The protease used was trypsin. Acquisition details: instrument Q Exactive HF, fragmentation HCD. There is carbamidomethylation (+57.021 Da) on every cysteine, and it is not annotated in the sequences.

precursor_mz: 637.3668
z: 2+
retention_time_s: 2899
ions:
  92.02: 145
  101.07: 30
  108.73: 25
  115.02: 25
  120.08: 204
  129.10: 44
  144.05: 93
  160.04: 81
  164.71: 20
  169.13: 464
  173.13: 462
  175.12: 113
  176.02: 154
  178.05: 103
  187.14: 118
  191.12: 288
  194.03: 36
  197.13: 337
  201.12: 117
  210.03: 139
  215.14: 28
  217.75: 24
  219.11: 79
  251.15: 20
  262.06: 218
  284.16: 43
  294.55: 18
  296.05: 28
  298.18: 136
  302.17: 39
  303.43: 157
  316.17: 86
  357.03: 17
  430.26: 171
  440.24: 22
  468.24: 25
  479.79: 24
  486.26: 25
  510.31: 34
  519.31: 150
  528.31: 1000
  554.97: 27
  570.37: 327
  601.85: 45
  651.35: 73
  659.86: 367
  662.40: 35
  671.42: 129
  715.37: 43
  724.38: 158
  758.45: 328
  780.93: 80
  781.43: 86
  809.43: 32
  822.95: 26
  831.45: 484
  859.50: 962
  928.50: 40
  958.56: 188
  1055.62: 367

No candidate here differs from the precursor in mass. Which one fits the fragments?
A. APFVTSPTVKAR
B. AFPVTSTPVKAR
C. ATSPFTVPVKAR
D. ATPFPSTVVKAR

Option B. b and y ion matches: 9 for A, 13 for B, 3 for C and 2 for D.

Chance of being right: 99%
Peaks accounted for: 175.12 y1+ +R, 570.37 y5+, 671.42 y6+ +T, 758.45 y7+ +S, 859.50 y8+ +T, 430.26 y8++, 958.56 y9+ +V, 479.79 y9++, 1055.62 y10+ +P, 528.31 y10++, 601.85 y11++ +F, 219.11 b2+ +AF, 316.17 b3+ +P, 519.31 y10-H2O++, 191.12 a2+, 169.13 int(PV-CO), 173.13 int(VT-CO), 197.13 int(PV), 201.12 int(VT), 298.18 int(PVT), 486.26 int(PVTST), 120.08 immonium F